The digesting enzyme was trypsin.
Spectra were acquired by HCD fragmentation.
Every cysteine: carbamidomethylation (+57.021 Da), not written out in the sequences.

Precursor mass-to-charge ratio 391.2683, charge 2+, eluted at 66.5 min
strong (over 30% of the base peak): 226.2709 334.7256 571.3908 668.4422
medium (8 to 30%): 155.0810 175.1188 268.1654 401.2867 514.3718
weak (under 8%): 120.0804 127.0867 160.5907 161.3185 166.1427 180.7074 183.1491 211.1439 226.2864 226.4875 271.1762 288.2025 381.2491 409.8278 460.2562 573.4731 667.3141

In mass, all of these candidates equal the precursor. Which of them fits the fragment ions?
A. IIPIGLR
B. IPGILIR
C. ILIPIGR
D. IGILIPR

Answer: B
b and y ions with a match: 4 for A, 10 for B, 3 for C and 3 for D.

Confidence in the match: 99%
Marked peaks: [(127.09, "internal PG-CO"), (155.08, "internal PG"), (175.12, "y1"), (183.15, "a2"), (211.14, "b2"), (268.17, "b3"), (271.18, "y2-NH3"), (288.20, "y2"), (334.73, "y6(2+)"), (381.25, "b4"), (401.29, "y3"), (514.37, "y4"), (571.39, "y5"), (668.44, "y6")]